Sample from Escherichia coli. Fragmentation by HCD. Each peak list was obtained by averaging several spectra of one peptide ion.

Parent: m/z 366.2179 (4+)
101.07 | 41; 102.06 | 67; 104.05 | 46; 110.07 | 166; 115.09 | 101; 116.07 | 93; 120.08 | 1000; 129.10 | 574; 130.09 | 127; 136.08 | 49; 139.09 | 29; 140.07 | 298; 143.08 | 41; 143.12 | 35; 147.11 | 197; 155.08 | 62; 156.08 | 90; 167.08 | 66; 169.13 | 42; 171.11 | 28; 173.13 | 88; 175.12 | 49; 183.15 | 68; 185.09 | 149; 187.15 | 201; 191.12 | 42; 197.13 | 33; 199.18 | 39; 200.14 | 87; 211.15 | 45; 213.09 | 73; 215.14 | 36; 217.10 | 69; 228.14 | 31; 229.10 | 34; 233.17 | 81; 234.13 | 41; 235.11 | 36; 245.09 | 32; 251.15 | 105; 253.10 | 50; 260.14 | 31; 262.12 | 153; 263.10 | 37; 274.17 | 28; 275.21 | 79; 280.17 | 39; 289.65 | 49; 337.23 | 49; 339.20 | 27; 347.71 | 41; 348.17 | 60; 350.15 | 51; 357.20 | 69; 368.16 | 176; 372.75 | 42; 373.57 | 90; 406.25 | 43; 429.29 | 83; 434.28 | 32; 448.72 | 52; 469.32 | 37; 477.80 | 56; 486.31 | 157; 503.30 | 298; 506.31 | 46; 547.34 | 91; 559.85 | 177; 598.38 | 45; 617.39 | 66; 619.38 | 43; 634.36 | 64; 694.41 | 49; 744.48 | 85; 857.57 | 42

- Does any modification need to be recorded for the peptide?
  No.

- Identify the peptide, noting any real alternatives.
    ETIFNLKLPMKK, secure, 99%

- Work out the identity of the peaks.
  y(1) 147.11
y(2) 275.21
y(3) 406.25
y(4) 503.30
y(6) 744.48
y(6)²⁺ 372.75
y(7) 857.57
y(7)²⁺ 429.29
y(8)²⁺ 486.31
y(9)²⁺ 559.85
y(9)³⁺ 373.57
y(1)-H2O 129.10
y(1)-NH3 130.09
y(8)-NH3²⁺ 477.80
b(2)-H2O 213.09
a(1) 102.06
internal-PMK 357.20
internal-NLKL 469.32
M immonium 104.05
F immonium 120.08

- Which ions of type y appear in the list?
  y1, y2, y3, y4, y6, y7, y8 and y9.

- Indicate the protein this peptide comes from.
  Ribosomal RNA large subunit methyltransferase M (rlmM, P0ADR6), residues 300 to 311.